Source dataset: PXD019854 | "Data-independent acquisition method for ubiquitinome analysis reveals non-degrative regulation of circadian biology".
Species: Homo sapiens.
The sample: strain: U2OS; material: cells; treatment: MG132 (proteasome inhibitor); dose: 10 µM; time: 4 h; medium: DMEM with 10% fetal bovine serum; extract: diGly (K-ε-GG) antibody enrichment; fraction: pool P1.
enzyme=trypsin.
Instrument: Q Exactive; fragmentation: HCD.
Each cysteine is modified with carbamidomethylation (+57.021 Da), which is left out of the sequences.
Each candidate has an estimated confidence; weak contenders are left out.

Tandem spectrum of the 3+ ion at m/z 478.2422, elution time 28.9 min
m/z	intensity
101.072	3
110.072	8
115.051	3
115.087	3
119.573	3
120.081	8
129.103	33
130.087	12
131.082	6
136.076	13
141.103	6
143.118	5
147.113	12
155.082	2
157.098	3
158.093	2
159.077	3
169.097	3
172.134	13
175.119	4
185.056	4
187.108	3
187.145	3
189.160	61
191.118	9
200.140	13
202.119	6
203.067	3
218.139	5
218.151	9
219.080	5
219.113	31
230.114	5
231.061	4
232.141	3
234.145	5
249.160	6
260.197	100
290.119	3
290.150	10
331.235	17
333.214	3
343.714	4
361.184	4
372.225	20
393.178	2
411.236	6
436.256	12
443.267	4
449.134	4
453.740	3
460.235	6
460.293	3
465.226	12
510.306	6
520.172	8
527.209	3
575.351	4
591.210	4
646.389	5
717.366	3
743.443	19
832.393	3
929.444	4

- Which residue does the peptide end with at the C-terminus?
  K, lysine.

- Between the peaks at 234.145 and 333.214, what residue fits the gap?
  The peaks are 99.069 apart, matching valine (V) with residue mass 99.068.

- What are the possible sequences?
  * DDAM[Oxidation]AAVPAK[GG]VSK - 0.99

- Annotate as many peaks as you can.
    147.113 y1 +K
  234.145 y2 +S
  333.214 y3 +V
  575.351 y4 +K[GG]
  646.389 y5 +A
  743.443 y6 +P
  372.225 y6++
  231.061 b2 +DD
  449.134 b4 +AM[Oxidation]
  520.172 b5 +A
  591.210 b6 +A
  129.103 y1-H2O
  130.087 y1-NH3
  527.209 b6-CH4SO
  203.067 a2

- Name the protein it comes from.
  Protein diaphanous homolog 1 (DIAPH1, O60610), residues 1240 to 1252.